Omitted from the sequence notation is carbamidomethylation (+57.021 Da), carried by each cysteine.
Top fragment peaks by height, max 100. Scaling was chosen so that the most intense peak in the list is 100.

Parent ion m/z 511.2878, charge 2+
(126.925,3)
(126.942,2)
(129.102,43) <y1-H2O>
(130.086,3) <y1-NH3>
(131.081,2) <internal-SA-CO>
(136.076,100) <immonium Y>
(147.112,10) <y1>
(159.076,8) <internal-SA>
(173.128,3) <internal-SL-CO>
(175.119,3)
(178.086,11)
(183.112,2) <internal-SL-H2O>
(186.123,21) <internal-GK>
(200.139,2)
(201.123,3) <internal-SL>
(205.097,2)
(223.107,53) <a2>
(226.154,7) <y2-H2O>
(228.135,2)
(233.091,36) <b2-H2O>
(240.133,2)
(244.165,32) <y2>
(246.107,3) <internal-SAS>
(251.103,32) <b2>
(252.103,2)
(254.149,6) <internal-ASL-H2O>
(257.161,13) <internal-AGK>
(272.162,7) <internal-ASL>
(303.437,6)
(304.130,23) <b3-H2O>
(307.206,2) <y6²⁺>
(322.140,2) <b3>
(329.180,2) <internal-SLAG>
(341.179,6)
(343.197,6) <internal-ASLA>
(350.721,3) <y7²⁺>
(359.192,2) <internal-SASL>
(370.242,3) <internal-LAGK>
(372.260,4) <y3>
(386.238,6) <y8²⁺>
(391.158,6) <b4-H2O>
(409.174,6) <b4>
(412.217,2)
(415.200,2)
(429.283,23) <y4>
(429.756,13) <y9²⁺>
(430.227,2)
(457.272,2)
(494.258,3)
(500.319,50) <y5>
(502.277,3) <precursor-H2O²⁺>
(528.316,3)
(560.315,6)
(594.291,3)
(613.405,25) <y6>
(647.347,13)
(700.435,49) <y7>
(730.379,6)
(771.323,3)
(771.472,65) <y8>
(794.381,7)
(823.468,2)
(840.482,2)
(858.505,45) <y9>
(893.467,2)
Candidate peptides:
#1 YSASLAGKPK, probability 99%
Modified residues: none | Precursor mass error: +0.6 ppm | Precursor neutral mass: 1020.561 Da | Residues whose order the peaks leave open: none

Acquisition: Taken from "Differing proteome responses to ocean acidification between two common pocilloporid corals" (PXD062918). The analysed material came from Stylophora pistillata. Sample conditions: material: whole body tissue; treatment: seawater pCO2 ~940 ppm; time: 62 days; medium: seawater at 28 C; method: Q Exactive HF, label-free. Proteins were digested with trypsin. Fragmentation was done with HCD.